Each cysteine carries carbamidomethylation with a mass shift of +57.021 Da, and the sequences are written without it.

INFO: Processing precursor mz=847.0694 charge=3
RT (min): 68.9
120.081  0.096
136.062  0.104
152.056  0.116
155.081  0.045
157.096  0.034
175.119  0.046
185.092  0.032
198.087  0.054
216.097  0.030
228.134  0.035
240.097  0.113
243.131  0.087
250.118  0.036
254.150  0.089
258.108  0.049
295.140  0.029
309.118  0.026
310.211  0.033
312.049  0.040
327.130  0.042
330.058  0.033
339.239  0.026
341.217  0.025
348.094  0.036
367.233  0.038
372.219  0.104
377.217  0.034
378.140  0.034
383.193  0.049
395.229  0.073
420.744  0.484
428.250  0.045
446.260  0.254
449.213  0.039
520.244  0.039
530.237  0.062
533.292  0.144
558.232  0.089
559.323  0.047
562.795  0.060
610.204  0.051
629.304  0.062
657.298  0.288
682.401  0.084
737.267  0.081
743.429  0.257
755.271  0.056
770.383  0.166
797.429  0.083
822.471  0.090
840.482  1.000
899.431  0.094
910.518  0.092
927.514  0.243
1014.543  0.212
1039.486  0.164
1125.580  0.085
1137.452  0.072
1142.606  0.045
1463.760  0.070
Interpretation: T(ph)PS(ph)PLVLEGTIEQSSPPLSPTTK
Est. probability: 99%
Alternatives: none in contention
Mods: phosphorylation on T1 and phosphorylation on S3
Monoisotopic mass: 2538.1907 Da
Error: -1.7 ppm
Bonds covered: 8 of 22
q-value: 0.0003
Protein: Lymphocyte-specific protein 1 (LSP1, P33241)
Location: 175-197
Precursor neutral mass: 2538.186 Da
Peak labels: 446.26: y4, 533.29: y5, 743.43: y7, 372.22: y7 2+, 840.48: y8, 420.74: y8 2+, 927.51: y9, 1014.54: y10, 1142.61: y11, 755.27: b6, 428.25: y4-H2O, 822.47: y8-H2O, 1125.58: y11-NH3, 562.80: y11-H2O 2+, 348.09: b3-H3PO4, 558.23: b5-H3PO4, 657.30: b6-H3PO4, 737.27: b6-H2O, 770.38: b7-H3PO4, 899.43: b8-H3PO4, 1137.45: b10-H2O, 157.10: int. SP-CO, 185.09: int. SP, 198.09: int. QS-H2O, 216.10: int. QS, 240.10: int. EQ-H2O, 258.11: int. EQ, 310.21: int. PLV, 378.14: int. S(ph)PL, 395.23: int. SPPL

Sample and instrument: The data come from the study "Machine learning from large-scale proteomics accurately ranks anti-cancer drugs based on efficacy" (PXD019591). Sample from Homo sapiens. The sample: material: cancer cell line. Proteolysis was carried out with trypsin. Acquired on Q Exactive Plus.